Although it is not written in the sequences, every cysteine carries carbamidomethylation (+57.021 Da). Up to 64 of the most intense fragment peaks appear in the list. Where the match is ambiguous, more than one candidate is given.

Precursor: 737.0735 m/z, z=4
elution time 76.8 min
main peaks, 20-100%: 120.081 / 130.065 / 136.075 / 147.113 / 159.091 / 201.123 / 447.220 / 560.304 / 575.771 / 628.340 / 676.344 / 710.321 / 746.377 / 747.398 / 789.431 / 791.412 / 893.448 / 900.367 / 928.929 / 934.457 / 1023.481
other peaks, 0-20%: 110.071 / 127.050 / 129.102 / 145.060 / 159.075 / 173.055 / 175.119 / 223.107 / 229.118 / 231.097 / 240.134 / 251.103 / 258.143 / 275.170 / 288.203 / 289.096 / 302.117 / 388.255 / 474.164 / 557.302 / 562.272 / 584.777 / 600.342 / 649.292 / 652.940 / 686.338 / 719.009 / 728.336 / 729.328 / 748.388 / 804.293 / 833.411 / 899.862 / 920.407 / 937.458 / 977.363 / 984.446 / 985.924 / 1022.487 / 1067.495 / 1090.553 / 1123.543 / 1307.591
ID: GDPGM[Oxidation]SWNDINCEHLNNWICQIQK (fairly high)
Chemical formula: C124H185N37O41S3 | Explained intensity: 29% | Cleavages seen: 8 of 23 | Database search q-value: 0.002 | Source protein: Macrophage mannose receptor 1 (Mrc1, D3ZD31) | Order not shown by the fragments: G1-D2, P3-M5, S6-I10, N11-W18, C20-Q21
Fragment ions: 110.071: Imm-H, 129.102: y1-H2O, 145.060: a2, 147.113: y1, 159.091: Imm-W, 173.055: b2, 258.143: y2-NH3, 275.170: y2, 302.117: PGM[Oxidation] internal, 388.255: y3, 474.164: b5, 676.344: y5, 789.431: y6, 920.407: y14-NH3 2+, 928.929: y14 2+
Looks chimeric with: EGFGHLSPTGTTEFWLGNEK/3 at m/z 736.35, with 447.220: y4, 560.304: y5, 728.336: b7, 746.377: y6, 893.448: y7, 1022.487: y8, 1123.543: y9

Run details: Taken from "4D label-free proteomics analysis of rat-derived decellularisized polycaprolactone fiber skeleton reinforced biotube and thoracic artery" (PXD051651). Species of origin: Rattus norvegicus. Experimental condition: material: decellularized polycaprolactone fiber reinforced biotube. enzyme=trypsin. Run on Orbitrap Fusion, fragmented with HCD.